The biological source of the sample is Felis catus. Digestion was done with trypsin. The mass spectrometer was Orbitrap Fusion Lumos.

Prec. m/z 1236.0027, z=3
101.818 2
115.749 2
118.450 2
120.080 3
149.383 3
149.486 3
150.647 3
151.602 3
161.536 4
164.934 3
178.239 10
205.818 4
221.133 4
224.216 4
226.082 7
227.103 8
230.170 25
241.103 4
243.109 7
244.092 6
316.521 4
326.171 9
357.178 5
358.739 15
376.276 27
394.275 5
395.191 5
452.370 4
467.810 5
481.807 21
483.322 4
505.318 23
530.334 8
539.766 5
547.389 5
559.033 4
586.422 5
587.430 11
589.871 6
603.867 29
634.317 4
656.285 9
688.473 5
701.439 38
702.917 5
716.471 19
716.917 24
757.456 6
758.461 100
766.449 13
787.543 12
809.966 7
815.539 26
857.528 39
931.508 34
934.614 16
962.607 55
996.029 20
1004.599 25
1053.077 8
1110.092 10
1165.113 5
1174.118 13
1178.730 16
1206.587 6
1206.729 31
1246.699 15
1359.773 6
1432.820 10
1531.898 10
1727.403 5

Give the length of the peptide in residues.
Residues: 26.

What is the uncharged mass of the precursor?
3704.986 Da, i.e. (m/z − 1.00728) × 3.

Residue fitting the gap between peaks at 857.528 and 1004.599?
Taking the difference yields 147.071, in agreement with phenylalanine (F), residue mass 147.068.

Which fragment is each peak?
376.276 -> y1 | 505.318 -> y2 | 701.439 -> y4 | 758.461 -> y5 | 857.528 -> y6 | 1004.599 -> y7 | 1246.699 -> y9 | 1359.773 -> y10 | 587.430 -> b1 | 716.471 -> b2 | 358.739 -> b2^2 | 815.539 -> b3 | 962.607 -> b4 | 481.807 -> b4^2 | 530.334 -> b5^2 | 1206.729 -> b6 | 603.867 -> b6^2 | 1432.820 -> b8 | 716.917 -> b8^2 | 1531.898 -> b9 | 766.449 -> b9^2 | 809.966 -> b10^2 | 931.508 -> b12^2 | 996.029 -> b13^2 | 1174.118 -> b16^2 | 1165.113 -> b16-H2O^2 | 688.473 -> a2 | 787.543 -> a3 | 934.614 -> a4 | 1178.730 -> a6 | 227.103 -> int. PE | 243.109 -> int. NQ | 244.092 -> int. QD | 326.171 -> int. PEV | 357.178 -> int. ELN | 656.285 -> int. PEVSQD | 120.080 -> Imm-F | 230.170 -> intact tag

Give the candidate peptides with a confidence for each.
[TMT6plex]-K[TMT6plex]EVFPFPEVSQDELNEINQFVGPVEK[TMT6plex]
Conf.: 99%
Alternative assignments: none close

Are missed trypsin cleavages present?
The missed-cleavage count is 1, with no cut after K1.

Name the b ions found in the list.
b1, b2, b3, b4, b5, b6, b8, b9, b10, b12, b13 and b16.

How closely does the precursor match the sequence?
Compared with the calculated m/z (1236.0043), the error amounts to -1.3 ppm.

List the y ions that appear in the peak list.
y1, y2, y4, y5, y6, y7, y9 and y10.